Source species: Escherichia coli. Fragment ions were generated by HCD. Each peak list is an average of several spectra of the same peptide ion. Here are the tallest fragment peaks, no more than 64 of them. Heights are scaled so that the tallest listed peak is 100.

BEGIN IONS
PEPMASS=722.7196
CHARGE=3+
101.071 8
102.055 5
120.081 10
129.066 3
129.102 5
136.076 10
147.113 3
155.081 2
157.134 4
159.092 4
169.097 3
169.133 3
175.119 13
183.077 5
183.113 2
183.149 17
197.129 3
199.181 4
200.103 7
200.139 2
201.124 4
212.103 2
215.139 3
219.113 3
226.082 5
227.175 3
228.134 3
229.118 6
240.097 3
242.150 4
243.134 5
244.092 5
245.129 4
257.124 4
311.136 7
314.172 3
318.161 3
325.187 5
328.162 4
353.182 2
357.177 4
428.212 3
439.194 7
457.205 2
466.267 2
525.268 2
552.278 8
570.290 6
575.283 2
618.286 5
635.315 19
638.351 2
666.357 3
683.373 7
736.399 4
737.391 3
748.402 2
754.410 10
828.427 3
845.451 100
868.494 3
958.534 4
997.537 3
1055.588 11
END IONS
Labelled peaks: {"845.451": "y7", "635.315": "y5", "175.119": "y1", "1055.588": "y9", "136.076": "immonium Y", "754.410": "b7", "552.278": "b5-H2O", "101.071": "immonium Q", "311.136": "b3-H2O", "200.103": "internal-AQ", "439.194": "b4-H2O", "683.373": "b6", "570.290": "b5", "618.286": "y5-NH3", "243.134": "internal-LE", "102.055": "a1", "183.077": "b2-H2O", "736.399": "b7-H2O", "328.162": "internal-AQQ", "242.150": "internal-QL", "257.124": "internal-QQ", "199.181": "internal-LL-CO", "958.534": "y8", "737.391": "b7-H2O M+1", "318.161": "y5++", "215.139": "internal-LE-CO", "169.097": "internal-PA", "314.172": "internal-ALE", "227.175": "internal-LL", "828.427": "y7-NH3", "748.402": "y6", "457.205": "b4"}
Peptide candidates: {"EAQQLLALEN(deam)PLPLPAYER": "near certain, 99%"}
PTMs: deamidation on N10
Elemental formula: C98H156N24O31
Share of listed intensity explained: 69%
Species: Escherichia coli
Order not fixed by the main ion series: E1-Q4, L8-N10, P15-E18